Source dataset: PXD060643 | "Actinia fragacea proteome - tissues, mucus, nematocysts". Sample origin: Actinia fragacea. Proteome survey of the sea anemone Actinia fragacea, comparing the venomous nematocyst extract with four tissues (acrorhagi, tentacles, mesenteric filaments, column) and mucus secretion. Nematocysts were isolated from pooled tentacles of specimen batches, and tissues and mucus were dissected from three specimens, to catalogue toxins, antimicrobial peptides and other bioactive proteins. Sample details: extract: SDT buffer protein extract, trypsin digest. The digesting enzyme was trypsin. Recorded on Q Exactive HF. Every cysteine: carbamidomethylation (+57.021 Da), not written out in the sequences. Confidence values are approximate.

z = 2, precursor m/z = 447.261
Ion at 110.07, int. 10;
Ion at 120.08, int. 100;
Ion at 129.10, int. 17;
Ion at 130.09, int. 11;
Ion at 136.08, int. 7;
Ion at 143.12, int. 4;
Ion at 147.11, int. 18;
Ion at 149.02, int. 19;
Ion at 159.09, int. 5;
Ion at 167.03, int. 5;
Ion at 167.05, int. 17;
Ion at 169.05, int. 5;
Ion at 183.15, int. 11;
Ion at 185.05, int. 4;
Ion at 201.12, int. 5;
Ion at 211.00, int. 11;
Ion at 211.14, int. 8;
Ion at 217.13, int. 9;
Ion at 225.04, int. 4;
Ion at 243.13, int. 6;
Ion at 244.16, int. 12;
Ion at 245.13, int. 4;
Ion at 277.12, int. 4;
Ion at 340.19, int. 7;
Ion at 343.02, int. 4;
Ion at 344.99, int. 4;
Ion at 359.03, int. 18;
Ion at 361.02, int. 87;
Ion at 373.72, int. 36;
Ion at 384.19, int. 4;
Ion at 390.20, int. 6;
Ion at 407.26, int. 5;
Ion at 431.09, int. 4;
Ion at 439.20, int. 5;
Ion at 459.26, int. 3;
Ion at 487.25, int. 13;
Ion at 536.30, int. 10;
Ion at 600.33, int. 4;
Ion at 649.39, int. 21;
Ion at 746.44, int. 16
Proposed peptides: {"FPLEFLK": "confident, 99%"}
Chemical formula: C46H68N8O10; Calculated mass: 892.5058 Da; Intensity explained: 57%; Cleavages seen: 5 of 6; From protein: Transportin-3 (LOC116301047, A0A6P8IGQ5); Residues: 762-768; Observed mass: 892.507 Da
Labelled peaks:
m/z 120.08: F immonium
m/z 129.10: y1-H2O
m/z 130.09: y1-NH3
m/z 147.11: y1
m/z 183.15: internal-PL-CO
m/z 211.14: internal-PL
m/z 217.13: a2
m/z 243.13: internal-LE
m/z 245.13: b2
m/z 277.12: internal-EF
m/z 340.19: internal-PLE
m/z 373.72: y6++
m/z 390.20: internal-LEF
m/z 407.26: y3
m/z 459.26: a4
m/z 487.25: b4
m/z 536.30: y4
m/z 600.33: internal-PLEFL
m/z 649.39: y5
m/z 746.44: y6